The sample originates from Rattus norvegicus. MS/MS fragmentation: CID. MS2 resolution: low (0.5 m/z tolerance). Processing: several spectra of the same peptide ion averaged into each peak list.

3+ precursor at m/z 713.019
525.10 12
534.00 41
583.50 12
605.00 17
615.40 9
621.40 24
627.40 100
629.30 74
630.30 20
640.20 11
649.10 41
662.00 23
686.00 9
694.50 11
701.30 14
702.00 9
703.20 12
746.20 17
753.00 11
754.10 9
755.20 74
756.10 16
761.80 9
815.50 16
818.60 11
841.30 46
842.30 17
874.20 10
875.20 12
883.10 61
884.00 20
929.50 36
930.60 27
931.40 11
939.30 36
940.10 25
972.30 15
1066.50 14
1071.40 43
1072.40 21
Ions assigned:
m/z 534.00: y9 2+
m/z 583.50: y10 2+
m/z 605.00: b10 2+
m/z 615.40: y5
m/z 629.30: b5
m/z 630.30: b5 iso1
m/z 649.10: y11 2+
m/z 662.00: b11 2+
m/z 755.20: y13 2+
m/z 761.80: b13 2+
m/z 815.50: y7
m/z 818.60: b14 2+
m/z 841.30: b7
m/z 842.30: b7 iso1
m/z 883.10: b15 2+
m/z 929.50: y8
m/z 930.60: y8 iso1
m/z 939.30: b16 2+
m/z 972.30: b8
m/z 1071.40: b9
m/z 1072.40: b9 iso1
Sequence: C(+39.99)DVRDPDMVHNTVLELIK [0.99]
PTMs: cyclised carbamidomethylation on C1
Explained intensity: 65%
Bonds covered: 10 of 17
Source protein: 2,4-dienoyl-CoA reductase [(3E)-enoyl-CoA-producing], mitochondrial (Decr1, Q64591)
Organism: Rattus norvegicus
Residues whose order the peaks leave open: C1-D5, P6-D7, T12-V13, I17-K18